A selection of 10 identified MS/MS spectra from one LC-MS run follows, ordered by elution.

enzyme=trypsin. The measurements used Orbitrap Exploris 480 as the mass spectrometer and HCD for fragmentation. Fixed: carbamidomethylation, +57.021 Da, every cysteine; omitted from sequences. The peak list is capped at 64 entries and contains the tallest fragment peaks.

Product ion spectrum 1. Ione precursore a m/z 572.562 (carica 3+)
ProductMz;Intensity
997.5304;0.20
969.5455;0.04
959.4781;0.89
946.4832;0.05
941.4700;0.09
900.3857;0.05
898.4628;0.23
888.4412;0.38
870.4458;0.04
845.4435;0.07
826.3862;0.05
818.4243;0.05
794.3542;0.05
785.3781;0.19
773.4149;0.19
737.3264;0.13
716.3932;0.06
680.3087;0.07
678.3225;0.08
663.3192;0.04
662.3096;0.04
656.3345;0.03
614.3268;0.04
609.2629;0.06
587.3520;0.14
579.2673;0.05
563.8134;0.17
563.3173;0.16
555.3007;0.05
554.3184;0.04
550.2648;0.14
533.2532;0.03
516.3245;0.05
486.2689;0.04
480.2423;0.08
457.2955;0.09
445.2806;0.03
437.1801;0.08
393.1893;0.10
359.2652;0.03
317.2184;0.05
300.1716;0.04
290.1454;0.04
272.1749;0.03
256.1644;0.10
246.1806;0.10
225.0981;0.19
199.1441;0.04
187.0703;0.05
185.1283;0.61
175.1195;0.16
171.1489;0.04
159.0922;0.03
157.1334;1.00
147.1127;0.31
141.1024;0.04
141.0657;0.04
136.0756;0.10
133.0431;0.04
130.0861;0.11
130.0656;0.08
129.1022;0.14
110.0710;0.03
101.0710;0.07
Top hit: CPGCHGFYGASSMER
Confidence: 90%
Competing matches: -
What each peak is:
110.0710: immonium H
133.0431: a1
136.0756: immonium Y
175.1195: y1
609.2629: y5
680.3087: y6
737.3264: y7
900.3857: y8
Probable co-eluting peptide: AIADGEAAQGIK (2+, m/z 572.30): y1 147.1127, b2 185.1283, b3 256.1644, y3 317.2184, y4 445.2806, y6 587.3520, y7 716.3932, y8 773.4149, y9 888.4412, y10 959.4781

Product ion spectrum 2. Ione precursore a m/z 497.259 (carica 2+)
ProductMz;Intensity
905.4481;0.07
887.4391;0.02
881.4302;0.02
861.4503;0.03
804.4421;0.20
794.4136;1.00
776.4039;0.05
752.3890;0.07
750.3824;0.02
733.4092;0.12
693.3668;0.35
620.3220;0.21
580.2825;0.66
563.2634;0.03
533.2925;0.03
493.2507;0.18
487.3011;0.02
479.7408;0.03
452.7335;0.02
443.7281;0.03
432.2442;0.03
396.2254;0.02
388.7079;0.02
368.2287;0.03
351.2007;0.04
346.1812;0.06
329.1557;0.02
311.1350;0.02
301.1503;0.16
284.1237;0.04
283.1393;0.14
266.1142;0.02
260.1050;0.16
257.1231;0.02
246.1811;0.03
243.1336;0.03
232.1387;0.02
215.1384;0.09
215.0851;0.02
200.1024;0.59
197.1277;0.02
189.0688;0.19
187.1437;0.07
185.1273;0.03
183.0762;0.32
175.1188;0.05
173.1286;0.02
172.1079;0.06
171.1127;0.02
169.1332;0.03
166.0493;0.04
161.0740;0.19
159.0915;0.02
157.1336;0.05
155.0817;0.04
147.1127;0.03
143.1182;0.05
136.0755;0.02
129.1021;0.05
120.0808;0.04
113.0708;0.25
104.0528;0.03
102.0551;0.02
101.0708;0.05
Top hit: AQTLSFNGR
Confidence: 99%
Competing matches: -
What each peak is:
101.0708: immonium Q
120.0808: immonium F
172.1079: a2
175.1188: y1
183.0762: b2-17
187.1437: internal TL-28
197.1277: internal TL-18
200.1024: b2
215.1384: internal TL
232.1387: y2
283.1393: b3-18
284.1237: b3-17
301.1503: b3
329.1557: y3-17
346.1812: y3
388.7079: y7-18^2
396.2254: b4-18
452.7335: y8-18^2
493.2507: y4
580.2825: y5
693.3668: y6
776.4039: y7-18
794.4136: y7
905.4481: y8-17
Probable co-eluting peptide: GMALSTGEVK (2+, m/z 496.76): y1 147.1127, b2 189.0688, y2 246.1811, b3 260.1050, y4 432.2442, y5 533.2925, y6 620.3220, y7 733.4092, y8 804.4421

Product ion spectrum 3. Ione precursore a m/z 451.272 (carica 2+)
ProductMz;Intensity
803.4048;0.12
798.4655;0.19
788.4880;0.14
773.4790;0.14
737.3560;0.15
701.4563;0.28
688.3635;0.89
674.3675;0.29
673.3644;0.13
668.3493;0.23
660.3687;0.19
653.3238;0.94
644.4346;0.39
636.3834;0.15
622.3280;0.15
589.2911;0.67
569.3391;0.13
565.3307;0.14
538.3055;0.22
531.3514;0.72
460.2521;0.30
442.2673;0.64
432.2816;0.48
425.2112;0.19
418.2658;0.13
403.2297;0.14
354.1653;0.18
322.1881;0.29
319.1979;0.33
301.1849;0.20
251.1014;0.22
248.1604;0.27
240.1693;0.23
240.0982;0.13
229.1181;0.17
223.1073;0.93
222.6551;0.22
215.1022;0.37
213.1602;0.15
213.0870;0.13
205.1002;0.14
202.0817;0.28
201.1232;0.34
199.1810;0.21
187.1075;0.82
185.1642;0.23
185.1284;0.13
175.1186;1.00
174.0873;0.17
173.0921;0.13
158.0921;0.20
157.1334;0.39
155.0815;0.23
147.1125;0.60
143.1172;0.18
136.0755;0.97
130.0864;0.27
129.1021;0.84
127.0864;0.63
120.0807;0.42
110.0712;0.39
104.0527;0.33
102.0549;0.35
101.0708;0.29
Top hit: QEIVLATK
Confidence: 99%
Competing matches: -
What each peak is:
101.0708: a1
102.0549: immonium E
129.1021: y1-18
130.0864: y1-17
147.1125: y1
240.0982: b2-18
248.1604: y2
301.1849: y3-18
319.1979: y3
354.1653: b3-17
432.2816: y4
442.2673: precursor-18^2
531.3514: y5
565.3307: b5-18
644.4346: y6
773.4790: y7

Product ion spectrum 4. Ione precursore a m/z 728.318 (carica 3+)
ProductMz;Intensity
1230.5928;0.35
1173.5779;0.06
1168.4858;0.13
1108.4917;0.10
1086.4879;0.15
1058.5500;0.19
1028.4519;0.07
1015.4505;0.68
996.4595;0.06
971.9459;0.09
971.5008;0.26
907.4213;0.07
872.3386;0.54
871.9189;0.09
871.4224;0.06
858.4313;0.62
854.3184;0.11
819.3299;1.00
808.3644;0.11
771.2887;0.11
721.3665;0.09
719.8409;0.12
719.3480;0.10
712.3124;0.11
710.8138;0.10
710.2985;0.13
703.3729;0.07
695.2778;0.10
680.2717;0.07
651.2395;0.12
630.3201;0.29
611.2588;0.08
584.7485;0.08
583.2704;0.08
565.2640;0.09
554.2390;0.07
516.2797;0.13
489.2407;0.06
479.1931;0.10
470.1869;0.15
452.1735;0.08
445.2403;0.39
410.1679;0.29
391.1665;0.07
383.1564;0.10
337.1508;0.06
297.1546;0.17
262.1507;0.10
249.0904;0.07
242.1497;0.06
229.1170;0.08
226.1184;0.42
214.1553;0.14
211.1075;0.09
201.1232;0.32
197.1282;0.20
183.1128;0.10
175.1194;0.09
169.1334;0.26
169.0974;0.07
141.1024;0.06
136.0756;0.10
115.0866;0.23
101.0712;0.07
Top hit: CPPGAAGCTPQAPVPAGDGCDK
Confidence: 90%
Competing matches: -
What each peak is:
101.0712: immonium Q
226.1184: internal PGA
297.1546: internal PQA
410.1679: y8^2
479.1931: y4
554.2390: b6
611.2588: b7
651.2395: y6
771.2887: b8
819.3299: y8
872.3386: b9
1015.4505: y10
1086.4879: y11
1168.4858: b12

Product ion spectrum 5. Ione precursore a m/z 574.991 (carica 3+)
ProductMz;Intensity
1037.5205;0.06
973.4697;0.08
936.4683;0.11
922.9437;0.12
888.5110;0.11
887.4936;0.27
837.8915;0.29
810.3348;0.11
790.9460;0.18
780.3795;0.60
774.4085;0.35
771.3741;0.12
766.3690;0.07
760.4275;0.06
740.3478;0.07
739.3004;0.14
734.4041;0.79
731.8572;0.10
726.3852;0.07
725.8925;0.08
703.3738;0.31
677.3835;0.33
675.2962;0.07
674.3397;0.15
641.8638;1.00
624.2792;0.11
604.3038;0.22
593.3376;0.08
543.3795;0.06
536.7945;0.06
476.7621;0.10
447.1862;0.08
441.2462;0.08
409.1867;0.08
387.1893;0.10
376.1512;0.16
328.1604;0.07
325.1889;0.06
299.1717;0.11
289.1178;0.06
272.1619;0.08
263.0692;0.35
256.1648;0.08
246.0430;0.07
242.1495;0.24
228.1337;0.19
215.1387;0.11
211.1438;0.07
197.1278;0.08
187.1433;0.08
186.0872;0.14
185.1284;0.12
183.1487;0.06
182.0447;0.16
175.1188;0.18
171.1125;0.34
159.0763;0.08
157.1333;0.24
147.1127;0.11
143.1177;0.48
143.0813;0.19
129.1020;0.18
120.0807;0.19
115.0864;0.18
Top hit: AAINAPIQGSAADVIRR
Confidence: 99%
Competing matches: -
What each peak is:
115.0864: a2
143.0813: b2
175.1188: y1
256.1648: b3
299.1717: internal AIN
441.2462: b5
536.7945: y10^2
593.3376: y11^2
641.8638: y12^2
677.3835: y13^2
725.8925: y14-17^2
734.4041: y14^2
790.9460: y15^2
Probable co-eluting peptide: DM(+15.99)LAVSDNLR (2+, m/z 575.28): b2 263.0692, b3 376.1512, y5 604.3038, y6 703.3738, y7 774.4085, y8 887.4936

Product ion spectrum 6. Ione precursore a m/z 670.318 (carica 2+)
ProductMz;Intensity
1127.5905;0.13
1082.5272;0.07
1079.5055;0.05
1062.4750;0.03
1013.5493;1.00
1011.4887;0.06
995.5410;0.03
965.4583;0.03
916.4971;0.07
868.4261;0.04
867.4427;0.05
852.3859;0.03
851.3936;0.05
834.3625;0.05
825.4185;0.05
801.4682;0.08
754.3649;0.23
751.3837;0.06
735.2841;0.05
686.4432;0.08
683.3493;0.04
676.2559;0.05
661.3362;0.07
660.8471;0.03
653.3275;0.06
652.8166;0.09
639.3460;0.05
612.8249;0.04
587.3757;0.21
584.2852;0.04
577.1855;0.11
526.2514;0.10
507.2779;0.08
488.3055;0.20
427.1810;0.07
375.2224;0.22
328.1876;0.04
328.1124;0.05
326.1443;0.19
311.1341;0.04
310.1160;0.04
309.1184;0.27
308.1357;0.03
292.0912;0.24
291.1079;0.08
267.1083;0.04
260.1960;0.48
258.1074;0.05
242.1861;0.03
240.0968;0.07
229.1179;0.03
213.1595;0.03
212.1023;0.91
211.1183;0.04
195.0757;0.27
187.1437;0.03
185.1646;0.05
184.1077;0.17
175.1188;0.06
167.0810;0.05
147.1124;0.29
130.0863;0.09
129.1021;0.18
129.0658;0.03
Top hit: EQAGEAAVFFDR
Confidence: 90%
Competing matches: -
What each peak is:
175.1188: y1
240.0968: b2-18
258.1074: b2
311.1341: b3-18
584.2852: y4
683.3493: y5
825.4185: y7
1011.4887: y9
1082.5272: y10
Probable co-eluting peptide: NPNPDDVVIDIK (2+, m/z 669.85): y1 147.1124, b2 212.1023, y2 260.1960, b3 326.1443, y3 375.2224, y4 488.3055, y5 587.3757, y6 686.4432, y7 801.4682, b8 851.3936, y8 916.4971, y9 1013.5493, b10 1079.5055, y10 1127.5905

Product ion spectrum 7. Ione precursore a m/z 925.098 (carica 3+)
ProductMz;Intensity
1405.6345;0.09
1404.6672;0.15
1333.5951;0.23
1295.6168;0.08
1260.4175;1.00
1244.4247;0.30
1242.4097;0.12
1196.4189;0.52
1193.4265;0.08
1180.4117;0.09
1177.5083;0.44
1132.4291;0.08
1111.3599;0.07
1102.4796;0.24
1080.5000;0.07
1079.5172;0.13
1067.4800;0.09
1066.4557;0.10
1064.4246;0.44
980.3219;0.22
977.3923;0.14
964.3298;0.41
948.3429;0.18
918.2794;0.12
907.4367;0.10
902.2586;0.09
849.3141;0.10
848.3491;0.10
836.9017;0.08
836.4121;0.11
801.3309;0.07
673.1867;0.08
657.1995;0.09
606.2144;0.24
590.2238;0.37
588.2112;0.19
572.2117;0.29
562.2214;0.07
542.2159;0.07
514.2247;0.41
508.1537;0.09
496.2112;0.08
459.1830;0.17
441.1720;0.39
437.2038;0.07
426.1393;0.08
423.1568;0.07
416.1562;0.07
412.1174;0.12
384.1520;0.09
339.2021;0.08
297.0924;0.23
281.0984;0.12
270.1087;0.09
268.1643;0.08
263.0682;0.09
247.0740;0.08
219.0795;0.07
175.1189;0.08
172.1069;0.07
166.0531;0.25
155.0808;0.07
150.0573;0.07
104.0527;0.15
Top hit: WDKTDQQAEPGLAGVLSEDENWER
Confidence: 90%
Competing matches: -
What each peak is:
175.1189: y1
268.1643: internal PGL
339.2021: internal PGLA
514.2247: b4-17
848.3491: y6
977.3923: y7
1064.4246: y8
1102.4796: b9
1177.5083: y9
1333.5951: y11
Probable co-eluting peptide: ESAGGGMPGGM(+15.99)GGMGGMDMM(+15.99) (2+, m/z 925.32): y1 166.0531, y2 297.0924, y3 412.1174, b6 459.1830, b7 590.2238, y6 657.1995, b14 1193.4265, y13 1260.4175

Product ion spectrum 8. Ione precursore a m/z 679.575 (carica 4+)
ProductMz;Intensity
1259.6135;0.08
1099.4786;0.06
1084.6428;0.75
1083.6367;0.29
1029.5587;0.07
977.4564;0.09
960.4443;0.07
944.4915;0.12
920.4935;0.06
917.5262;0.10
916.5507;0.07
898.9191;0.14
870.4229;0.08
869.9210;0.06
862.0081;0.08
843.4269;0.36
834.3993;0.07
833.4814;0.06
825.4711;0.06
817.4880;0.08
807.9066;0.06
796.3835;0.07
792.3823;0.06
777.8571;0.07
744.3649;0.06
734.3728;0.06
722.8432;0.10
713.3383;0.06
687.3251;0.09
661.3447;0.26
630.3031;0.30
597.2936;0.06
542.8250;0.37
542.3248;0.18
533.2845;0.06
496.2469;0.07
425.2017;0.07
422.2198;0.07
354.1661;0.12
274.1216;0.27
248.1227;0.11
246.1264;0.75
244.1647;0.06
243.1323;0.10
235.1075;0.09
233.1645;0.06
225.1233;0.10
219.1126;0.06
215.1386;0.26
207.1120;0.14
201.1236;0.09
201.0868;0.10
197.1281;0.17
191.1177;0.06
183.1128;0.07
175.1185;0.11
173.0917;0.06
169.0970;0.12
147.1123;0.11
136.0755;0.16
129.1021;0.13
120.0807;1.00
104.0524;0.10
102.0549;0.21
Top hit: QKEDLFSEFFANPSMTPEDAQKR
Confidence: 90%
Competing matches: -
What each peak is:
102.0549: immonium E
104.0524: immonium M
120.0807: b2-18^2
175.1185: y1
422.2198: y7^2
597.2936: b5-17
630.3031: y11^2
687.3251: y12^2
722.8432: y13^2
744.3649: b6-17
796.3835: y14^2
843.4269: y7
869.9210: y15^2
870.4229: y15^2 iso1
944.4915: y8
960.4443: b8-17
977.4564: b8
1259.6135: y11

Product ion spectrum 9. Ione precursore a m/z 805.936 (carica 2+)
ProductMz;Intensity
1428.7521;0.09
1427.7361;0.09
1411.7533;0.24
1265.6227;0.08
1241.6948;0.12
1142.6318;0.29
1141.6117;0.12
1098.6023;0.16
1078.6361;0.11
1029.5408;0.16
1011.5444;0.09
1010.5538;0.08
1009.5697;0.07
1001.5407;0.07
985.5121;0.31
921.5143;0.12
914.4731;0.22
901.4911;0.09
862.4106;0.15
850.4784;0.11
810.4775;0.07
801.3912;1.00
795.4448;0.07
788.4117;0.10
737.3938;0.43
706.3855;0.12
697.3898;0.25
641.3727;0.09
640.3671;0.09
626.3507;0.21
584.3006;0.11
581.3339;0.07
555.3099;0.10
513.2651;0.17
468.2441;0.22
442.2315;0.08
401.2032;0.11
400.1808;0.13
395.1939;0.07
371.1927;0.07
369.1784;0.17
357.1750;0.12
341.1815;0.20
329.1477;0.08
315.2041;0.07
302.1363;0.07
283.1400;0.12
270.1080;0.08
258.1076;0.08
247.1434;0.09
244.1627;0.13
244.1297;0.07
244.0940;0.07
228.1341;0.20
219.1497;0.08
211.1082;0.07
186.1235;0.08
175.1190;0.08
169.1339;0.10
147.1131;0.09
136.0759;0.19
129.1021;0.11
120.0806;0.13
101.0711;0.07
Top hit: AADAALLALPPVDAM(+15.99)R
Confidence: 99%
Competing matches: -
What each peak is:
175.1190: y1
258.1076: b3
329.1477: b4
371.1927: internal DAAL
400.1808: b5
513.2651: b6
626.3507: b7
697.3898: b8
737.3938: y7-64
801.3912: y7
810.4775: b9
850.4784: y8-64
914.4731: y8
921.5143: y9-64
985.5121: y9
1098.6023: y10
Probable co-eluting peptide: DGPVVIQLM(+15.99)PEVAPK (2+, m/z 804.93): y1 147.1131, b3 270.1080, y3 315.2041, b4 369.1784, b5 468.2441, y6 640.3671

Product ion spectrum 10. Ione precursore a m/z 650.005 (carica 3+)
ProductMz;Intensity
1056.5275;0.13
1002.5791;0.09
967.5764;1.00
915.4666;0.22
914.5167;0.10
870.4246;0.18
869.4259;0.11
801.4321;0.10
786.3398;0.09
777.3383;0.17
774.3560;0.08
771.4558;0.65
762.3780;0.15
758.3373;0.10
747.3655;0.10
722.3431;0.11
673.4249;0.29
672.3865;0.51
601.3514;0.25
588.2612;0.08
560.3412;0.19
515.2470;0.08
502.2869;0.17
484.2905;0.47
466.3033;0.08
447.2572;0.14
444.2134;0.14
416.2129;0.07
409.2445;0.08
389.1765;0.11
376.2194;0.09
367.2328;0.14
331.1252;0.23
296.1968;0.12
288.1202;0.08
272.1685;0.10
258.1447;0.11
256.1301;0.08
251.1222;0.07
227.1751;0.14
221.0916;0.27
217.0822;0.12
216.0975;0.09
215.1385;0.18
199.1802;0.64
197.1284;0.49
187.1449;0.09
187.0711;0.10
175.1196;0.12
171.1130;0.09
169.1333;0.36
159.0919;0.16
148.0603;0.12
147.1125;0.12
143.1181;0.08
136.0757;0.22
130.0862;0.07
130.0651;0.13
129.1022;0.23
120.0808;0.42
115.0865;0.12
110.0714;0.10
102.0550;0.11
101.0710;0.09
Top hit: TDSGQVWTADTLIIATGAK
Confidence: 99%
Competing matches: -
What each peak is:
101.0710: immonium Q
129.1022: y1-18
130.0862: y1-17
147.1125: y1
159.0919: immonium W
217.0822: b2
258.1447: y3-17
376.2194: y4
447.2572: y5
560.3412: y6
588.2612: b6
673.4249: y7
915.4666: y18-17^2
1002.5791: y10
Probable co-eluting peptide: YGLPVVAVVMPR (2+, m/z 650.88): y1 175.1196, b2 221.0916, y5 601.3514, y6 672.3865, y7 771.4558, y9 967.5764